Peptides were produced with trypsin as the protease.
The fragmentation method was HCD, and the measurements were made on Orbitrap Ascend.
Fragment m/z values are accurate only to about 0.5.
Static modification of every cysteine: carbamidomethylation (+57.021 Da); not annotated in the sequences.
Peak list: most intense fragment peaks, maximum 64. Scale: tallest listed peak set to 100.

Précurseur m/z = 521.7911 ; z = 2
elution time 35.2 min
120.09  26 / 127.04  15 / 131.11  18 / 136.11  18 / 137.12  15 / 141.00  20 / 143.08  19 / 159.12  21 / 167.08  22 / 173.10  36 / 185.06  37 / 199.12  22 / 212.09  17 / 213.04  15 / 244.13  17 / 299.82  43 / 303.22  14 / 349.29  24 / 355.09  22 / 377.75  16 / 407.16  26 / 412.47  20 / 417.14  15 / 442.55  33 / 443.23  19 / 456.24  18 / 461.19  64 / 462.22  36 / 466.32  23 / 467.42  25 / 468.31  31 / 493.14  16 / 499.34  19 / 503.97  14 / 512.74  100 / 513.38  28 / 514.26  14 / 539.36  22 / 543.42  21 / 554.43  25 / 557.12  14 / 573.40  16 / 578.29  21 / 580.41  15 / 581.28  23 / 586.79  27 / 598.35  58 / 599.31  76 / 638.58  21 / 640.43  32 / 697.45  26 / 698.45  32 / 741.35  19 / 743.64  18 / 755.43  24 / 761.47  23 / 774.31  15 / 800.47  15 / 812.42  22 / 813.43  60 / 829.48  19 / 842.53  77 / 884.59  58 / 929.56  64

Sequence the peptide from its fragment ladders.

The 2+ precursor ion, m/z 521.7911, has neutral mass 1041.568 Da.

y ions, from the C-terminus, starting at water plus a proton (19.018):
y? 185.06: +166.04 = a gap of unknown composition
y? 468.31: +283.25 = a gap that fits P + W (order open)
y? 539.36: +71.05 = A
y? 640.43: +101.07 = T
y? 755.43: +115.00 = D
y? 842.53: +87.10 = S
y? 929.56: +87.03 = S
The gap from the last y ion to the whole peptide (MH+) is 113.01, which corresponds to L/I

Together the steps give LSSDTA(283.25 Da)(166.04 Da), with each open stretch written as its mass. L stands for leucine or isoleucine, which have the same mass.

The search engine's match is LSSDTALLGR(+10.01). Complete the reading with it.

LLG accounts for the 283.25 gap (calc. 283.190).
R(+10.01) accounts for the 166.04 gap (calc. 166.109).
The whole peptide comes to 1041.569 Da, against 1041.568 measured.

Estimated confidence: 99%
Assigned peaks: 512.74 prec-H2O++ | 842.53 y8 | 929.56 y9 | 185.06 y1 | 173.10 a2 | 640.43 y6 | 468.31 y4 | 755.43 y7 | 539.36 y5